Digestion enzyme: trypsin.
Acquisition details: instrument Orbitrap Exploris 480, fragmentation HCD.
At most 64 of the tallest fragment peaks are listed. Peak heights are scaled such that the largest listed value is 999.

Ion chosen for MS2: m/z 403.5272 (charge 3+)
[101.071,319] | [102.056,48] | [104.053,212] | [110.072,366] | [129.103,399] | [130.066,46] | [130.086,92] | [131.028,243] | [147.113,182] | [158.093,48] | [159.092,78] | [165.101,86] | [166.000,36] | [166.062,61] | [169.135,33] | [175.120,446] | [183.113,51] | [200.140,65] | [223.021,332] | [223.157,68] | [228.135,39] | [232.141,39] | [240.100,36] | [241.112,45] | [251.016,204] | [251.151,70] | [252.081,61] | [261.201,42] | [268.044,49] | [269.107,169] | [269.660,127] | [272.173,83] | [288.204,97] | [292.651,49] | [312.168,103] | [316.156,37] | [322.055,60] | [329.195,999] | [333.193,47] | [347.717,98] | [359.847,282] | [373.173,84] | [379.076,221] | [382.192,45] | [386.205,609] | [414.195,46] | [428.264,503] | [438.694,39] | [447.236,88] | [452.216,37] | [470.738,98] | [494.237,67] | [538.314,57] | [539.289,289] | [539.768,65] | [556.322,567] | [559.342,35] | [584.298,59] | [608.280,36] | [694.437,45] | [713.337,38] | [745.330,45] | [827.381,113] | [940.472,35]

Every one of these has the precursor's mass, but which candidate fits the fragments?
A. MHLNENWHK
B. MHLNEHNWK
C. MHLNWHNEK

B; MHLNEHNWK. Matched b and y ions stand at 10 for A, 13 for B and 8 for C.

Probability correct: 99%
Peak annotations: y1 = 147.113, y2 = 333.193, y3 = 447.236, y4 = 584.298, y4(2+) = 292.651, y5 = 713.337, y6 = 827.381, y6(2+) = 414.195, y7 = 940.472, y7(2+) = 470.738, y8(3+) = 359.847, b2 = 269.107, b3 = 382.192, b7(2+) = 438.694, y1-18 = 129.103, y1-17 = 130.086, a2 = 241.112, imm E = 102.056, imm M = 104.053, imm H = 110.072, imm W = 159.092